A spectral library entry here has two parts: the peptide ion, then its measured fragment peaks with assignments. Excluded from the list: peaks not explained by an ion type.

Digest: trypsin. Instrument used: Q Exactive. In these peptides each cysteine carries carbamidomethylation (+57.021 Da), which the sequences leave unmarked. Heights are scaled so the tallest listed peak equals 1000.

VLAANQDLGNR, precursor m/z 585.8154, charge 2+
'86.097': 1000 (Imm-L/I) | '87.056': 155 (Imm-N) | '88.040': 36 (Imm-D) | '101.072': 51 (Imm-Q) | '115.087': 59 (internal AA-28) |
'143.082': 73 (internal AA) | '158.093': 42 (y1-17) | '175.119': 171 (y1) | '185.129': 70 (internal LA) | '185.165': 990 (a2) |
'186.087': 58 (internal AN) | '213.160': 718 (b2) | '243.108': 37 (internal NQ) | '256.166': 45 (internal LAA) | '257.124': 133 (internal AAN) |
'284.197': 231 (b3) | '346.184': 134 (y3) | '459.268': 377 (y4) | '574.295': 222 (y5) | '702.353': 151 (y6) |
'816.398': 256 (y7) | '887.435': 331 (y8) | '958.471': 651 (y9)
Chance of being right: 99%

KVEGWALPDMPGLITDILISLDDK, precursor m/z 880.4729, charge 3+
'199.181': 71 (internal LI-28) | '201.123': 104 (internal IS) | '213.087': 701 (internal PD) | '215.139': 59 (internal IT) | '227.176': 90 (internal LI) |
'262.140': 500 (y2) | '268.166': 626 (internal PGL) | '315.145': 75 (internal GWA) | '330.166': 256 (internal ITD) | '342.202': 66 (internal DIL) |
'344.128': 308 (internal PDM) | '373.150': 69 (internal EGW) | '377.167': 396 (y3) | '381.250': 290 (internal PGLI) | '428.231': 79 (internal GWAL) |
'443.250': 297 (internal LITD) | '490.250': 271 (y4) | '498.202': 94 (internal PDMPG) | '577.284': 1000 (y5) | '583.290': 79 (b5-17) |
'597.324': 238 (internal PGLITD) | '600.315': 193 (b5) | '611.286': 65 (internal PDMPGL) | '671.351': 100 (b6) | '690.366': 656 (y6) |
'756.443': 73 (a7) | '784.436': 928 (b7) | '803.452': 396 (y7) | '822.450': 54 (y15^2+) | '916.537': 373 (y8) |
'996.515': 480 (b9) | '1031.566': 481 (y9) | '1114.606': 51 (y10-18) | '1127.557': 685 (b10) | '1132.611': 920 (y10) |
'1245.696': 500 (y11) | '1281.634': 346 (b12) | '1394.707': 202 (b13) | '1415.795': 58 (y13) | '1512.848': 216 (y14)
Chance of being right: 99%

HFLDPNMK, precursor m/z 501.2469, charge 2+
'70.066': 466 (Imm-P) | '84.081': 198 (Imm-K-17) | '86.097': 955 (Imm-L/I) | '87.056': 66 (Imm-N) | '104.053': 191 (Imm-M) |
'110.072': 1000 (Imm-H) | '120.081': 193 (Imm-F) | '129.103': 240 (y1-18) | '130.087': 143 (y1-17) | '147.113': 242 (y1) |
'201.123': 106 (internal LD-28) | '212.103': 198 (internal PN) | '229.118': 80 (internal LD) | '257.140': 281 (a2) | '260.143': 25 (y2-18) |
'278.153': 91 (y2) | '285.135': 281 (b2) | '343.144': 69 (internal PNM) | '380.208': 63 (b3-18) | '392.196': 68 (y3) |
'471.238': 21 (y4-18) | '489.249': 380 (y4) | '513.246': 202 (b4) | '610.299': 26 (b5) | '717.360': 19 (y6) |
'724.342': 50 (b6) | '864.430': 21 (y7)
Chance of being right: 99%

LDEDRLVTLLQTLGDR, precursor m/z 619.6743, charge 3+
'158.093': 197 (y1-17) | '175.119': 799 (y1) | '201.124': 210 (a2) | '213.160': 168 (internal LV) | '227.176': 187 (internal LL) |
'229.119': 265 (b2) | '347.167': 819 (y3) | '460.252': 690 (y4) | '561.299': 1000 (y5) | '629.289': 268 (b5) |
'672.329': 239 (y6-17) | '689.356': 781 (y6) | '942.489': 330 (b8) | '1055.571': 737 (b9)
Chance of being right: 99%

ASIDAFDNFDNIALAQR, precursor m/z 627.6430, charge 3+
'131.082': 33 (a2) | '157.134': 97 (internal IA-28) | '158.092': 65 (y1-17) | '159.076': 72 (b2) | '173.129': 89 (internal SI-28) |
'175.119': 509 (y1) | '185.129': 80 (internal IA) | '200.103': 56 (internal AQ) | '201.124': 63 (internal SI) | '229.119': 67 (internal ID) |
'230.077': 78 (internal DN) | '254.150': 62 (b3-18) | '263.103': 75 (internal FD) | '286.151': 74 (y2-17) | '300.156': 27 (internal IDA) |
'303.178': 119 (y2) | '357.188': 61 (y3-17) | '369.177': 78 (b4-18) | '374.215': 341 (y3) | '377.146': 82 (internal FDN) |
'387.187': 70 (b4) | '440.214': 29 (b5-18) | '449.167': 32 (internal DAFD) | '470.272': 27 (y4-17) | '487.299': 446 (y4) |
'558.336': 1000 (y5) | '671.420': 130 (y6) | '785.464': 175 (y7) | '883.465': 33 (y8-17) | '900.489': 89 (y8)
Chance of being right: 99%